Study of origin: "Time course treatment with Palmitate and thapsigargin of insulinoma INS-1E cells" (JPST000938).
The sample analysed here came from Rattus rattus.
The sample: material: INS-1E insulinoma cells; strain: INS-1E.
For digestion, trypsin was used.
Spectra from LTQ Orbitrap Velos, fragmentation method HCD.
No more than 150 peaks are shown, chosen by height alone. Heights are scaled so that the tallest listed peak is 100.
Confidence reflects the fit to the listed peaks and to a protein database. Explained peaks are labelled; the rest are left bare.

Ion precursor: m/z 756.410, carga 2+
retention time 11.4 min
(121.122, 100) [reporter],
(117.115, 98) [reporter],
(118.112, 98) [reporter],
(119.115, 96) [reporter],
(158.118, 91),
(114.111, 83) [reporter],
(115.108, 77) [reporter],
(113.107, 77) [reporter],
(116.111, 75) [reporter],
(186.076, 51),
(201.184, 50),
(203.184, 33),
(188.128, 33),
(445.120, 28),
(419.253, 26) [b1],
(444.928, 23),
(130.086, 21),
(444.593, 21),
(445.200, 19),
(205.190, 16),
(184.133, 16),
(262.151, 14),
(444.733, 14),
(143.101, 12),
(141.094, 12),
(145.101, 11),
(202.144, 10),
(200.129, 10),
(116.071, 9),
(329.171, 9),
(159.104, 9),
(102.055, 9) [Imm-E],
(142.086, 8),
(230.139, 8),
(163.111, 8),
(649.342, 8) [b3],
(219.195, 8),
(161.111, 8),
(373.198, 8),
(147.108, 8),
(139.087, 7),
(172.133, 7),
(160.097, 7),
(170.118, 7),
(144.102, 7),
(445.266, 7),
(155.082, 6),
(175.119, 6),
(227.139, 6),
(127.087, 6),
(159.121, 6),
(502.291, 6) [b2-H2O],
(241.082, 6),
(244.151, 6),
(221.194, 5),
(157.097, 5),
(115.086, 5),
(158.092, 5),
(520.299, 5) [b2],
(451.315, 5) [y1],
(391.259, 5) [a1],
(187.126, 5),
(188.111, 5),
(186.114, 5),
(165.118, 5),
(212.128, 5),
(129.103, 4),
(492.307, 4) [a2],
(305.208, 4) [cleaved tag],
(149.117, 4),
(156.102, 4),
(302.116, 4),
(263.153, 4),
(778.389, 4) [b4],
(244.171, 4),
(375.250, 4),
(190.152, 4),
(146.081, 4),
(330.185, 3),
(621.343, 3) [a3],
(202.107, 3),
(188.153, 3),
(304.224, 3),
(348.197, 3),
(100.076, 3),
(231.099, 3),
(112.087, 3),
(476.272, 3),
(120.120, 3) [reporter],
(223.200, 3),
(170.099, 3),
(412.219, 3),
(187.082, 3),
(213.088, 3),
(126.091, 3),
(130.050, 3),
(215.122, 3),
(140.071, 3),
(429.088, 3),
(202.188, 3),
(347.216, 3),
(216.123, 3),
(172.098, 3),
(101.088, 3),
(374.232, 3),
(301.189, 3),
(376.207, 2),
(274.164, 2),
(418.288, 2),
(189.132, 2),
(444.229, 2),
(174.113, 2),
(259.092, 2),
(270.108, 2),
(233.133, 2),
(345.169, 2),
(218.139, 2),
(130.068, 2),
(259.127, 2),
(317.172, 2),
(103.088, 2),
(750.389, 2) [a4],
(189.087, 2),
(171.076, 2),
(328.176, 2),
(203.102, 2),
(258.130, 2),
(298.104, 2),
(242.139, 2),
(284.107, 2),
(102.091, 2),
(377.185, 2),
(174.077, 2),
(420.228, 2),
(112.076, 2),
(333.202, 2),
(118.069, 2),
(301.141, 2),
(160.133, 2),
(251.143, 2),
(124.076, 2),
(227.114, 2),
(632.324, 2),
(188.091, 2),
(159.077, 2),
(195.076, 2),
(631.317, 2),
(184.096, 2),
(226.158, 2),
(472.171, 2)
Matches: {"[+304.2054]-NTEEEGPK[+304.2054]": "90%"}
Elemental formula: C50[13C]14H106N16[15N]2O23
Monoisotopic mass: 1510.8089 Da
Bond coverage: 5 of 7
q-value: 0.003
Measured neutral mass: 1510.805 Da
Residues whose order the peaks leave open: E5-P7